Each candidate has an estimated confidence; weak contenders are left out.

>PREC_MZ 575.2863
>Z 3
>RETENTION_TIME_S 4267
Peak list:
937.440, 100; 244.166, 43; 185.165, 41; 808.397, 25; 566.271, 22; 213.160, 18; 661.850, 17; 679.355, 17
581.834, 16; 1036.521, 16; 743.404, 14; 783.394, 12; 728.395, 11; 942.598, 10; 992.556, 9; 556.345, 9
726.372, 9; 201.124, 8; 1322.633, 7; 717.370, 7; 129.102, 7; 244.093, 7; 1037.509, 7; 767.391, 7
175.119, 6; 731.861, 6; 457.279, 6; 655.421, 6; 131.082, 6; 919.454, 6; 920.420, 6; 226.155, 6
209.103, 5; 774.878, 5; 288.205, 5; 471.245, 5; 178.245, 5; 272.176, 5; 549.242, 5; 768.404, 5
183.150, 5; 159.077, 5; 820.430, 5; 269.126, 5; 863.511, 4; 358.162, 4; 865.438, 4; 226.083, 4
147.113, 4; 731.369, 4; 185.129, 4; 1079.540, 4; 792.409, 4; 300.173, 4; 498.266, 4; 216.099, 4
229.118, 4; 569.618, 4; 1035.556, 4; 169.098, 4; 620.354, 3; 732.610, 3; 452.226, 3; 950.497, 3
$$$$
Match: GTNEC(cam)GIEHAVVGGVPK, firm
Monoisotopic mass: 1722.8359 Da
Precursor mass error: +0.7 ppm
Matched intensity: 28%
Cleavages seen: 11 of 16
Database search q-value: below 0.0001
Protein's organism: Caenorhabditis elegans
Precursor neutral mass: 1722.837 Da
What each peak is:
- y2, 244.166
- y13²⁺, 661.850
- y12²⁺, 581.834
- y15²⁺, 783.394
- y10, 992.556
- y6, 556.345
- y14²⁺, 726.372
- y14-H2O²⁺, 717.370
- y1-H2O, 129.102
- y5, 457.279
- y7, 655.421
- a2, 131.082
- y2-H2O, 226.155
- y15-NH3²⁺, 774.878
- b2, 159.077
- y9, 863.511
- y1, 147.113
- precursor-NH3³⁺, 569.618

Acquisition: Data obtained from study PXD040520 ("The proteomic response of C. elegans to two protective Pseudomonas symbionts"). The sample derives from Caenorhabditis elegans. Recorded for this sample: material: whole body; genotype: wild type; treatment: Escherichia coli OP50 (control); time: 12 h post L4 (young adult); medium: peptone-free medium plates. Protein cleavage by trypsin. Fragmentation: HCD; instrument: Orbitrap Fusion Lumos.